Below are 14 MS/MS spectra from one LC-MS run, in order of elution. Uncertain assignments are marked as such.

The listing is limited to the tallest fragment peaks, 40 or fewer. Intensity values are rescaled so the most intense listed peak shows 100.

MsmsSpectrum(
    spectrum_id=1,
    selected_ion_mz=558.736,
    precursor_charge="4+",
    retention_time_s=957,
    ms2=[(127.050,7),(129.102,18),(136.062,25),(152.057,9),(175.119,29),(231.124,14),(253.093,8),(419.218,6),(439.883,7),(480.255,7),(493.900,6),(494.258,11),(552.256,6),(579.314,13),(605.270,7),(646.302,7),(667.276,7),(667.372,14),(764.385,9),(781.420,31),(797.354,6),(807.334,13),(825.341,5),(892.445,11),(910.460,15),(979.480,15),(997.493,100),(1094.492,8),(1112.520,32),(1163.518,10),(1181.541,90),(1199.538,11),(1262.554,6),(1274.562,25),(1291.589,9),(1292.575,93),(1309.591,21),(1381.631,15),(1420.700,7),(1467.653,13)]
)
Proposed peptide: GNKHDDGTQS(ph)DSENAGAHRR [medium, 75%]; else GNKHDDGTQSDS(ph)ENAGAHRR [very low, 15%]; else GNKHDDGT(ph)QSDSENAGAHRR [very low, 10%]
Protein match: Centrosomal protein of 170 kDa (Cep170, Q6A065) | Neutral mass: 2230.915 Da
Fragment assignments, assuming the first:
175.119  y1
667.372  y6
781.420  y7
910.460  y8
997.493  y9
1112.520  y10
552.256  b5
667.276  b6
825.341  b8
579.314  y5-NH3
764.385  y7-NH3
892.445  y8-H2O
979.480  y9-H2O
1181.541  y11-H3PO4
1309.591  y12-H3PO4
1467.653  y14-H3PO4
419.218  b4-H2O
807.334  b8-H2O
797.354  a8
253.093  int HD

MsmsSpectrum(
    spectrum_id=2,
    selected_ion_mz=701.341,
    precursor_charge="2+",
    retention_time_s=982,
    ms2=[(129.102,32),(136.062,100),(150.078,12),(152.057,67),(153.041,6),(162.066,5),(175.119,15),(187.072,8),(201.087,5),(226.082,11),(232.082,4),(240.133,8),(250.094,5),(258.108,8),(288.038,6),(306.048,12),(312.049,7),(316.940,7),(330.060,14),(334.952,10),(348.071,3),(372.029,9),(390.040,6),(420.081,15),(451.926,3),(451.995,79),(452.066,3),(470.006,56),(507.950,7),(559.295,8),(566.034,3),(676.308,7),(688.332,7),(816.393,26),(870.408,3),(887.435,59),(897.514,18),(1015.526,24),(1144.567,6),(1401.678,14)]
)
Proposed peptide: ADAEKAQEQQQR [high, 99%]
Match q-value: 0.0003 | Neutral mass: 1400.667 Da
Fragment assignments:
175.119  y1
559.295  y4
688.332  y5
816.393  y6
887.435  y7
1015.526  y8
1144.567  y9
187.072  b2
258.108  b3
870.408  y7-NH3
1401.678  precursor

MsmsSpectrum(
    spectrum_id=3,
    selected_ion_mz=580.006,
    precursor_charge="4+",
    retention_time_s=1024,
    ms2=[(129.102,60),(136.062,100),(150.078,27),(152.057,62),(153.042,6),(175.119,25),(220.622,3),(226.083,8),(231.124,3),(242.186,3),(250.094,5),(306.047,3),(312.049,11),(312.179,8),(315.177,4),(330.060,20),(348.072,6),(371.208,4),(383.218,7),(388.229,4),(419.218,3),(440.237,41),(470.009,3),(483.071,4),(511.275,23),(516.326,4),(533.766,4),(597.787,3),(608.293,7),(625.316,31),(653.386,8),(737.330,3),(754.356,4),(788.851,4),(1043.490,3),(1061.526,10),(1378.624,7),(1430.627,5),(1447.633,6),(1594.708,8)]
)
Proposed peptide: LKGNKHDDGTQS(ph)DSENAGAHR [low, 55%]; else LKGNKHDDGTQSDS(ph)ENAGAHR [low, 40%]
Protein match: Centrosomal protein of 170 kDa (Cep170, Q6A065) | Neutral mass: 2315.995 Da
Fragment assignments, assuming the first:
175.119  y1
312.179  y2
383.218  y3
440.237  y4
220.622  y4++
511.275  y5
625.316  y6
754.356  y7
242.186  b2
533.766  b10++
608.293  y6-NH3
737.330  y7-NH3
1378.624  b13-H3PO4
1594.708  b15-H3PO4

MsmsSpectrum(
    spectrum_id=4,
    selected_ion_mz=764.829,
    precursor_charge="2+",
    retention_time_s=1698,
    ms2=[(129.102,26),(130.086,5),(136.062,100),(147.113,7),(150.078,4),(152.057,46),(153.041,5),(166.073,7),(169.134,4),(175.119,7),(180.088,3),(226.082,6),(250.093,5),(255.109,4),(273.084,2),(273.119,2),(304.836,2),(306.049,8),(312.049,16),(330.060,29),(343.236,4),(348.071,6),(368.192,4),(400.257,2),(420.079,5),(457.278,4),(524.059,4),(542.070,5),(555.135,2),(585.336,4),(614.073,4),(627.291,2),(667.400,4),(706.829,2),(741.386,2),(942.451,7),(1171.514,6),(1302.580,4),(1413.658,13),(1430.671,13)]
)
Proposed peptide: KMNDSNSS(ph)GAGGPVK [low, 40%]; else KMNDSNS(ph)SGAGGPVK [very low, 35%]; else KMNDS(ph)NSSGAGGPVK [very low, 15%]
Protein match: Ras-related protein Rab-8B (Rab8b, P61028) | Neutral mass: 1527.643 Da
Fragment assignments, assuming the first:
147.113  y1
343.236  y3
400.257  y4
457.278  y5
585.336  y7
129.102  y1-H2O
130.086  y1-NH3
741.386  y9-H3PO4
1302.580  y14-H3PO4

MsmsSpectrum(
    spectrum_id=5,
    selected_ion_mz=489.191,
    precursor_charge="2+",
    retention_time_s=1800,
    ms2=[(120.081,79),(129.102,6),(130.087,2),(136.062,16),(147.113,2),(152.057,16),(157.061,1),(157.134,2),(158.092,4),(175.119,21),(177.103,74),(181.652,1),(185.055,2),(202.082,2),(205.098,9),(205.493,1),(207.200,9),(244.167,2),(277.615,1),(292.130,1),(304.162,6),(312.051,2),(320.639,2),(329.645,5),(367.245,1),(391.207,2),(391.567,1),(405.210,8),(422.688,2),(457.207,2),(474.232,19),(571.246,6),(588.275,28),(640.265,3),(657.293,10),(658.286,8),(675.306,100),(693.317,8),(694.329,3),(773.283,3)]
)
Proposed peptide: GFSNS(ph)TER [high, 98%]
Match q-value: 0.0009 | Protein match: Inactive tyrosine-protein kinase PEAK1 (Peak1, Q69Z38) | Neutral mass: 976.367 Da
Fragment assignments:
175.119  y1
304.162  y2
405.210  y3
773.283  y6
205.098  b2
292.130  b3
158.092  y1-NH3
474.232  y4-H3PO4
588.275  y5-H3PO4
675.306  y6-H3PO4
177.103  a2
202.082  int SN
120.081  immonium F

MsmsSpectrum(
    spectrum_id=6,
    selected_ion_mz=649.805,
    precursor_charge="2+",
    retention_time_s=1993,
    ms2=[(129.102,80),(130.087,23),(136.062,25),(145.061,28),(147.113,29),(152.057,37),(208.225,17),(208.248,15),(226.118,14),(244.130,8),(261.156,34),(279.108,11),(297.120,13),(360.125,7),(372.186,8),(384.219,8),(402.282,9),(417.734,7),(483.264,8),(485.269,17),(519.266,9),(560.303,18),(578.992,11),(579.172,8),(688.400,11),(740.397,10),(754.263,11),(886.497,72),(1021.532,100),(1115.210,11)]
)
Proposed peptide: GSST(ph)PTKGIENK [fairly high, 90%]; else GSS(ph)TPTKGIENK [very low, 5%]
Protein match: C-Jun-amino-terminal kinase-interacting protein 4 (Spag9, Q58A65) | Neutral mass: 1297.595 Da
Fragment assignments, assuming the first:
147.113  y1
261.156  y2
560.303  y5
688.400  y6
886.497  y8
145.061  b2
129.102  y1-H2O
130.087  y1-NH3
244.130  y2-NH3
372.186  y3-H2O
485.269  y4-H2O

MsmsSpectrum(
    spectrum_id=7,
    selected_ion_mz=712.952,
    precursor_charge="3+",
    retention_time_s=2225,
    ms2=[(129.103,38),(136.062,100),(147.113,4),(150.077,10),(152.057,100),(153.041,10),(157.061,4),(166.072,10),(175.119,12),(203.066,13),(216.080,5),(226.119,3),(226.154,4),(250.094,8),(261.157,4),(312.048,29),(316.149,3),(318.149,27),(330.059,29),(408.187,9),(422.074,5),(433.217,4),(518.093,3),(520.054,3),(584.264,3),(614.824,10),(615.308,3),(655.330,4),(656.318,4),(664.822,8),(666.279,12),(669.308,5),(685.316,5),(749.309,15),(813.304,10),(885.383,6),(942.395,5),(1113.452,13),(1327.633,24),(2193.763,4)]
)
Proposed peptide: SDANRAS(ph)SGGGGGGLM(ox)EEM(ox)NK [low, 45%]; else SDANRASS(ph)GGGGGGLM(ox)EEM(ox)NK [low, 45%]
Protein match: Ena/VASP-like protein (Evl, P70429) | Neutral mass: 2135.834 Da
Fragment assignments, assuming the first:
147.113  y1
261.157  y2
408.187  y3
666.279  y5
813.304  y6
203.066  b2
129.103  y1-H2O
749.309  y6-CH4SO
885.383  b10-H3PO4
942.395  b11-H3PO4
1113.452  b14-H3PO4

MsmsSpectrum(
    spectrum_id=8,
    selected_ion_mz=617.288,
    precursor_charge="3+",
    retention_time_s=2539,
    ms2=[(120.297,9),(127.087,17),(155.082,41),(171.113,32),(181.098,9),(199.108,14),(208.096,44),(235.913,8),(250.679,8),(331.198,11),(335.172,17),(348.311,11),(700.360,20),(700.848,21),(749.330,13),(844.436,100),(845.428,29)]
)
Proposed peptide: PGPTPSGTNVGSSGRS(ph)PSK [low, 60%]; else PGPTPSGTNVGS(ph)SGRSPSK [very low, 15%]; else PGPTPSGTNVGSS(ph)GRSPSK [very low, 15%]
Protein match: Protein transport protein Sec61 subunit beta (Sec61b, Q9CQS8) | Neutral mass: 1848.842 Da
Fragment assignments, assuming the first:
331.198  y3
749.330  y15++
155.082  b2
700.360  y7-H3PO4
844.436  y9-H3PO4
335.172  b4-H2O
127.087  a2
171.113  int PT-CO
181.098  int PT-H2O
199.108  int PT

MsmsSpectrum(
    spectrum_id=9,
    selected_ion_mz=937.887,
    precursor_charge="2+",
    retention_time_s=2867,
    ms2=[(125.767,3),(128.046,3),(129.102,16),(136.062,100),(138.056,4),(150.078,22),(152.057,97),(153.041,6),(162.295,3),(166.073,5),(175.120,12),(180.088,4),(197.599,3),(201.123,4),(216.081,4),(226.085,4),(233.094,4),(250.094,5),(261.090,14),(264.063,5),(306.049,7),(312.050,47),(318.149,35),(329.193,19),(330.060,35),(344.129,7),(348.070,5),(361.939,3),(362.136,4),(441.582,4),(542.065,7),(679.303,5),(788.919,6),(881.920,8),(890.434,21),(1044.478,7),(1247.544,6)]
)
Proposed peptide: METVSNASSSSNPSS(ph)PGR [low, 55%]; else METVSNASSSSNPS(ph)SPGR [very low, 10%]; else METVSNASSSS(ph)NPSSPGR [very low, 5%]; else METVSNAS(ph)SSSNPSSPGR [very low, 5%]
Neutral mass: 1873.759 Da
Fragment assignments, assuming the first:
175.120  y1
329.193  y3
261.090  b2
362.136  b3
1044.478  y11-H3PO4
344.129  b3-H2O
233.094  a2

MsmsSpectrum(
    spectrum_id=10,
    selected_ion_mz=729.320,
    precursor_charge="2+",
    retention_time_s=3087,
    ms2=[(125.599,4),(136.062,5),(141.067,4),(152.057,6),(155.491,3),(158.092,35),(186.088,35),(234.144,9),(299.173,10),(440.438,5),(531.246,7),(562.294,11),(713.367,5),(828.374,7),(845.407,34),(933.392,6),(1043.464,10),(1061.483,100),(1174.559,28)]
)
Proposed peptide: NALSEDS(ph)VGRDSK [fairly high, 95%]
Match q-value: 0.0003 | Protein match: C5a anaphylatoxin chemotactic receptor 1 (C5ar1, P30993) | Neutral mass: 1456.625 Da
Fragment assignments:
234.144  y2
562.294  y5
828.374  y7
186.088  b2
299.173  b3
845.407  y8-H3PO4
1061.483  y10-H3PO4
531.246  y10-H3PO4++
1174.559  y11-H3PO4
158.092  a2

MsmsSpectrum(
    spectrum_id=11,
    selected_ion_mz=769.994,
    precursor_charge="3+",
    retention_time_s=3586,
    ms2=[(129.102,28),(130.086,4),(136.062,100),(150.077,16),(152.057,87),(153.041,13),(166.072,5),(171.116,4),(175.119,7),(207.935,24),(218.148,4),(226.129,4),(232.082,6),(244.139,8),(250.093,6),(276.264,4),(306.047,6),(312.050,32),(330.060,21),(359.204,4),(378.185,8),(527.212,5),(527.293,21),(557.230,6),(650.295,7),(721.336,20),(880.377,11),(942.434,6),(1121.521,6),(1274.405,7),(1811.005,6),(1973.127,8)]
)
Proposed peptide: RSS(ph)EDKQEM(ox)LQTEGSQC(cam)AK [low, 60%]; else RS(ph)SEDKQEM(ox)LQTEGSQC(cam)AK [very low, 30%]
Protein match: V-type proton ATPase subunit H (Atp6v1h, Q8BVE3) | Neutral mass: 2306.960 Da
Fragment assignments, assuming the first:
218.148  y2
378.185  y3
650.295  y6
880.377  y8
1121.521  y10
244.139  b2
129.102  y1-H2O
130.086  y1-NH3
226.129  b2-H2O
557.230  b5-H3PO4
942.434  b8-H3PO4

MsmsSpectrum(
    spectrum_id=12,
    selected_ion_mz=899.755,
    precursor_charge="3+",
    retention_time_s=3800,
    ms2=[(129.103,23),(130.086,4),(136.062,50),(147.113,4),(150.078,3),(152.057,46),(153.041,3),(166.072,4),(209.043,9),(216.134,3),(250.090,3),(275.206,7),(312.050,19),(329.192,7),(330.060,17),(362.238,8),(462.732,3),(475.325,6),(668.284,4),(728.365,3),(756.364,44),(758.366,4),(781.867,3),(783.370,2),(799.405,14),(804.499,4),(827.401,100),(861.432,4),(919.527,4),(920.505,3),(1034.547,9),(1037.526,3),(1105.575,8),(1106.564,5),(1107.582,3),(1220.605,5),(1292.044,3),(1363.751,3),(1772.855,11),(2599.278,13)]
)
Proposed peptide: TARPNSEAPLS(ph)GSEDADDSNKLSKK [medium, 70%]; else TARPNSEAPLSGS(ph)EDADDSNKLSKK [very low, 25%]
Protein match: Eukaryotic translation initiation factor 5B (Eif5b, Q05D44) | Neutral mass: 2696.243 Da
Fragment assignments, assuming the first:
147.113  y1
275.206  y2
362.238  y3
475.325  y4
804.499  y7
919.527  y8
1034.547  y9
1105.575  y10
1220.605  y11
329.192  b3
756.364  b7
827.401  b8
462.732  b9++
1037.526  b10
129.103  y1-H2O
130.086  y1-NH3
781.867  y15-H3PO4++
1772.855  y17-H3PO4
1106.564  b11-H3PO4
783.370  b16-H3PO4++
728.365  a7
799.405  a8
216.134  int SK

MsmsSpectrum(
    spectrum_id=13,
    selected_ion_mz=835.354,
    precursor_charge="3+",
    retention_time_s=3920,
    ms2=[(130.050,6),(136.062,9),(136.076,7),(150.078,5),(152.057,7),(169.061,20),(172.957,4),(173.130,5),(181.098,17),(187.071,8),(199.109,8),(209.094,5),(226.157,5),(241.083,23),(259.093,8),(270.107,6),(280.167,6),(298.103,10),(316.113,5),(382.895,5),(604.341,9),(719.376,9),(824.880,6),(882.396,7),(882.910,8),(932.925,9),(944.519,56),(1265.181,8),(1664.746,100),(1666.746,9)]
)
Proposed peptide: EGEEPTVYS(ph)DDEEPKDETARK [medium, 80%]; else EGEEPT(ph)VYSDDEEPKDETARK [very low, 10%]
Protein match: Membrane-associated progesterone receptor component 1 (Pgrmc1, O55022) | Neutral mass: 2503.040 Da
Fragment assignments, assuming the first:
604.341  y5
944.519  y8
187.071  b2
316.113  b3
1664.746  y14-H3PO4
932.925  y16-H3PO4++
169.061  b2-H2O
298.103  b3-H2O
181.098  int PT-H2O
199.109  int PT
226.157  int PK
241.083  int EE-H2O
259.093  int EE
136.076  immonium Y

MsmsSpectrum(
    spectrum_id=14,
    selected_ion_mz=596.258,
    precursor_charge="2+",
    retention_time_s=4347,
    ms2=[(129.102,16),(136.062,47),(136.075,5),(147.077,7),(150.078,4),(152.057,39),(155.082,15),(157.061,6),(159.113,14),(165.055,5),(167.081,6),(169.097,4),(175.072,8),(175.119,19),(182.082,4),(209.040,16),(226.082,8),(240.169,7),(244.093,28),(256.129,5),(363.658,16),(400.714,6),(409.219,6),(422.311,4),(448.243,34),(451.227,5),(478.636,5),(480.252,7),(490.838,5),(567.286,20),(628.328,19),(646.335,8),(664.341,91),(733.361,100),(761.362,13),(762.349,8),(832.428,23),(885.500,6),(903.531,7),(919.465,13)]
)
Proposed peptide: SSSVS(ph)PSASFR [high, 99%]
Protein match: Transducin-like enhancer protein 4 (Tle4, Q62441) | Neutral mass: 1190.501 Da
Fragment assignments:
175.119  y1
409.219  y3
480.252  y4
567.286  y5
664.341  y6
175.072  b2
646.335  y6-H2O
733.361  y7-H3PO4
832.428  y8-H3PO4
919.465  y9-H3PO4
157.061  b2-H2O
244.093  b3-H2O
147.077  a2
256.129  int PSA

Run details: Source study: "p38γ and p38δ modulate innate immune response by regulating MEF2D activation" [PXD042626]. The sample was prepared from Mus musculus. The study asks which substrates the alternative p38 kinases p38γ and p38δ phosphorylate in LPS-stimulated macrophages, using mice expressing kinase-inactive p38γ and lacking p38δ (KIKO), double knockout mice and wild type. Peritoneal macrophages, unstimulated or LPS-stimulated, were compared by phosphoproteomics in triplicate. Protein digestion was performed with trypsin. Instrument = Q Exactive HF.